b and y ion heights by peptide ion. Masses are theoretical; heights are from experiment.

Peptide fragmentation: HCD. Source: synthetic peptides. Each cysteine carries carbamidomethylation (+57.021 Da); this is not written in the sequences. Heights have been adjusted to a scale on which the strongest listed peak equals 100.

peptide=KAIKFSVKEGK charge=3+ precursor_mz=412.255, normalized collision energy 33
147.113/26.1 y1
200.139/8.7 b2
204.134/56.5 y2
313.223/21.7 b3
324.190/8.7 y6^2
333.177/60.9 y3
397.724/13.0 y7^2
441.318/8.7 b4
461.272/82.6 y4
461.771/60.9 y8^2
518.313/17.4 y9^2
544.827/8.7 b10^2
553.832/47.8 y10^2
560.340/34.8 y5
647.372/86.9 y6
774.487/4.3 b7
794.441/100.0 y7
922.536/34.8 y8

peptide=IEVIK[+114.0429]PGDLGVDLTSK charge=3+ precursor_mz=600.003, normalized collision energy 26
147.113/1.0 y1
234.145/4.0 y2
243.134/90.0 b2
335.193/4.0 y3
342.202/29.0 b3
349.216/2.0 b5^2
416.742/4.0 y8^2
448.277/6.0 y4
455.286/42.0 b4
483.766/2.0 b8^2
540.308/1.0 b9^2
551.293/39.0 y11^2
563.304/14.0 y5
662.372/8.0 y6
672.362/85.0 y12^2
697.424/13.0 b5
719.393/45.0 y7
728.904/37.0 y13^2
778.438/67.0 y14^2
832.477/13.0 y8
842.959/22.0 y15^2
947.504/4.0 y9
966.525/4.0 b8
1004.526/7.0 y10
1101.579/100.0 y11
1136.631/1.0 b10
1343.717/3.0 y12

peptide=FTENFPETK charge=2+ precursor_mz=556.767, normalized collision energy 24
147.113/6.0 y1
248.160/18.0 y2
249.123/51.0 b2
377.203/4.0 y3
378.166/4.0 b3
432.709/4.0 y7^2
474.256/61.0 y4
483.232/16.0 y8^2
492.209/9.0 b4
621.324/18.0 y5
639.277/11.0 b5
735.367/37.0 y6
864.410/100.0 y7
965.457/32.0 y8